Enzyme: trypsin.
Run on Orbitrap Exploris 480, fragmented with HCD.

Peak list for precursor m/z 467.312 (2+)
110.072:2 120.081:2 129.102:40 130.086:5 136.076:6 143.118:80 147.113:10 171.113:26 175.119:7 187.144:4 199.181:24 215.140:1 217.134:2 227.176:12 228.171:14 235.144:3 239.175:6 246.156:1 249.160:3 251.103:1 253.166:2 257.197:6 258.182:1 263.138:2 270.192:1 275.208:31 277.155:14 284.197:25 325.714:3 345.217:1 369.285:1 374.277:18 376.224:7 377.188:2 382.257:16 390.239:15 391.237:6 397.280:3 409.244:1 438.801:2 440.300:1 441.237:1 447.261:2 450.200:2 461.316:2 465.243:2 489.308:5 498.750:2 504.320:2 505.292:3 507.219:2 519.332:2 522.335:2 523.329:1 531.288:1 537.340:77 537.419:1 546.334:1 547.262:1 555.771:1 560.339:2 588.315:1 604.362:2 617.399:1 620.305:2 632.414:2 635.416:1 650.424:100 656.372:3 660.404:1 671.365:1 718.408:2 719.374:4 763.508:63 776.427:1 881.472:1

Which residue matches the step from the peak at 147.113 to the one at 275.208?
For a gap of 128.095, the match is lysine (K), with residue mass 128.095.

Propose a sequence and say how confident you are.
GLIIYVKK [very high]

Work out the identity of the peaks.
129.102 y1-H2O | 130.086 y1-NH3 | 136.076 imm(Y) | 143.118 a2 | 147.113 y1 | 171.113 b2 | 199.181 int. LI-CO | 227.176 int. LI | 228.171 int. VK | 235.144 int. YV-CO | 249.160 int. IY-CO | 257.197 y2-H2O | 258.182 y2-NH3 | 263.138 int. YV | 275.208 y2 | 277.155 int. IY | 284.197 b3 | 325.714 y5^2 | 369.285 a4 | 374.277 y3 | 376.224 int. IYV | 382.257 y6^2 | 390.239 int. IIY | 397.280 b4 | 438.801 y7^2 | 489.308 int. IIYV | 504.320 int. IYVK | 519.332 y4-H2O | 537.340 y4 | 560.339 b5 | 650.424 y5 | 763.508 y6

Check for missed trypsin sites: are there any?
1 in total, after K7.